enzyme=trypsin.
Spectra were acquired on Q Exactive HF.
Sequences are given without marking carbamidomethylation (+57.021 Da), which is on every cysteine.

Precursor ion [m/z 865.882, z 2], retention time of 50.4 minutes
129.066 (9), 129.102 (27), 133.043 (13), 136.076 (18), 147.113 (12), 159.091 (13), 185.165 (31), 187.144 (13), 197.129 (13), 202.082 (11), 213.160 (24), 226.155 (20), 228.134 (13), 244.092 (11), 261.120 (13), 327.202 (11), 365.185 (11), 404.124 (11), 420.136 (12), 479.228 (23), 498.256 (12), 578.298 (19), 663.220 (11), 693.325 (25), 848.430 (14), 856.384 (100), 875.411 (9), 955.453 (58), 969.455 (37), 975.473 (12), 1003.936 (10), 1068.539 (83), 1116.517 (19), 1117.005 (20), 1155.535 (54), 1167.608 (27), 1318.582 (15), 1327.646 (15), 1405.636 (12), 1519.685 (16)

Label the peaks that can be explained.
  147.11 y1
  365.19 y3
  479.23 y4
  578.30 y5
  693.33 y6
  856.38 y7
  955.45 y8
  1068.54 y9
  1167.61 y10
  1327.65 y11
  129.07 b2
  244.09 b3
  404.12 b4
  663.22 b6
  129.10 y1-H2O
  202.08 internal-NS
  420.14 internal-CCV
  133.04 imm C(cam)
  136.08 imm Y

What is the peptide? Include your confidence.
1. GADCCVLVYDVNSMK	99%
Further peaks fit a co-eluting peptide: VLNSYWINEDSTYK (2+, m/z 866.41): b2 213.16, b3 327.20, y4 498.26, y8 969.46, y9 1155.54